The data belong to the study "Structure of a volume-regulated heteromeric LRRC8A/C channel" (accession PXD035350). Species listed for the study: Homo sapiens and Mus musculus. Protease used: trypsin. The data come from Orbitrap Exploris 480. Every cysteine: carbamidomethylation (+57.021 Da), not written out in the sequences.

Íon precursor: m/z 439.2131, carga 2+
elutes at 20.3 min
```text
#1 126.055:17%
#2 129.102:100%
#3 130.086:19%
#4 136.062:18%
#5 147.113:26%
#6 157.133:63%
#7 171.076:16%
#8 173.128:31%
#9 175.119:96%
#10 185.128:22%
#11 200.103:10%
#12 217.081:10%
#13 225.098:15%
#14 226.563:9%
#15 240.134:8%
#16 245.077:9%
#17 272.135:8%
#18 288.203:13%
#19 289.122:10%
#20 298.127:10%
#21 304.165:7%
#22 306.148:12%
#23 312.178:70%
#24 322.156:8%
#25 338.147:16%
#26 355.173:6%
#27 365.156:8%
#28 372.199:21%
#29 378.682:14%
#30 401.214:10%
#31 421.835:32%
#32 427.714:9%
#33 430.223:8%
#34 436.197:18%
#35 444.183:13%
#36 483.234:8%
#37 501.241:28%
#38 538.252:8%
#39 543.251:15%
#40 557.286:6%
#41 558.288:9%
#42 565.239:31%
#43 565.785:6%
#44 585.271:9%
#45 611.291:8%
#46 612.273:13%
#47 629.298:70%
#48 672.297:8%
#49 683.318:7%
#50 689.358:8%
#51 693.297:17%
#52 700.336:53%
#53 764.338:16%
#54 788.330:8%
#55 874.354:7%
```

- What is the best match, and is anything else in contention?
  LAQENM(+15.99)R
Confidence: 0.99

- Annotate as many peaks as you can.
  157.133 [a2]; 175.119 [y1]; 185.128 [b2]; 322.156 [y2]; 338.147 [y5-H2O++]; 372.199 [y3-CH4SO]; 436.197 [y3]; 501.241 [y4-CH4SO]; 565.239 [y4]; 629.298 [y5-CH4SO]; 693.297 [y5]; 700.336 [y6-CH4SO]; 764.338 [y6]

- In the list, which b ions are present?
  b2.

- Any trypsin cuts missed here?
  No missed cleavages.

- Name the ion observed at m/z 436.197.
  m/z 436.197 represents y3, namely the last 3 residues (NMR), charge 1+.

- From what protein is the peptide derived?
  E3 ubiquitin-protein ligase BRE1A (RNF20, Q5VTR2, Homo sapiens), residues 225 to 231.